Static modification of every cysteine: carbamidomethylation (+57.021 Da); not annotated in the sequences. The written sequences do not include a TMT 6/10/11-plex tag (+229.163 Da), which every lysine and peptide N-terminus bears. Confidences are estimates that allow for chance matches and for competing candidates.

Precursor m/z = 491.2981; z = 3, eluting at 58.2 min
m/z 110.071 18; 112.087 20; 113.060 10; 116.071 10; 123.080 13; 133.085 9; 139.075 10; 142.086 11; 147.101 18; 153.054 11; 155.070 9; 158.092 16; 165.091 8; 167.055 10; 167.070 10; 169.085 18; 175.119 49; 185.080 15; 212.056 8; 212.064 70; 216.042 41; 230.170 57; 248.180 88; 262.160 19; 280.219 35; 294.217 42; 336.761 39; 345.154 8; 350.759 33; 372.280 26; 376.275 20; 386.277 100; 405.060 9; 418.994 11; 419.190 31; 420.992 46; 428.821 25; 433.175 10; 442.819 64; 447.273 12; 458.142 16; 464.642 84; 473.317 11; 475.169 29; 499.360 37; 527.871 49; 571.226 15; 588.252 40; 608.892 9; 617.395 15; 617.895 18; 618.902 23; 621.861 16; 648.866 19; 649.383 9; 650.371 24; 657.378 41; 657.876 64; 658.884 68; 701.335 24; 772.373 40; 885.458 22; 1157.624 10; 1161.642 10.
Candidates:
#1 KIAILGY[+79.9663]R, 99%
Mods: phosphorylation on Y7
Error: -0.3 ppm
Matched intensity: 40%
Source protein: GTP-binding protein Rheb (RHEB, Q15382)
Location: 8-15
Neutral mass: 1470.872 Da
Order not shown by the fragments: none
Peak identities:
m/z 110.071 18 (?); 112.087 20 (imm. R-NH3); 113.060 10 (?); 116.071 10 (?); 123.080 13 (?); 133.085 9 (?); 139.075 10 (?); 142.086 11 (?); 147.101 18 (?); 153.054 11 (?); 155.070 9 (?); 158.092 16 (y1-NH3); 165.091 8 (?); 167.055 10 (?); 167.070 10 (?); 169.085 18 (?); 175.119 49 (y1); 185.080 15 (?); 212.056 8 (?); 212.064 70 (?); 216.042 41 (imm. Y(ph)); 230.170 57 (whole tag); 248.180 88 (?); 262.160 19 (?); 280.219 35 (?); 294.217 42 (b1++); 336.761 39 (?); 345.154 8 (?); 350.759 33 (b2++); 372.280 26 (?); 376.275 20 (?); 386.277 100 (b3++); 405.060 9 (?); 418.994 11 (?); 419.190 31 (?); 420.992 46 (?); 428.821 25 (?); 433.175 10 (?); 442.819 64 (b4++); 447.273 12 (?); 458.142 16 (y3-NH3); 464.642 84 (?); 473.317 11 (?); 475.169 29 (y3); 499.360 37 (b5++); 527.871 49 (b6++); 571.226 15 (y4-NH3); 588.252 40 (y4); 608.892 9 (?); 617.395 15 (?); 617.895 18 (?); 618.902 23 (?); 621.861 16 (?); 648.866 19 (?); 649.383 9 (b7++); 650.371 24 (?); 657.378 41 (?); 657.876 64 (?); 658.884 68 (?); 701.335 24 (y5); 772.373 40 (y6); 885.458 22 (y7); 1157.624 10 (?); 1161.642 10 (?).

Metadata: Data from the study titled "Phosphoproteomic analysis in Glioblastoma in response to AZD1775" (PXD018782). The sample is from Homo sapiens. Conditions of this sample: strain: patient-derived xenograft line GBM12; material: glioblastoma xenograft tumour tissue; health: glioblastoma; method: TMT10plex labelling. Proteins were subjected to digestion with trypsin. Fragmentation type: HCD.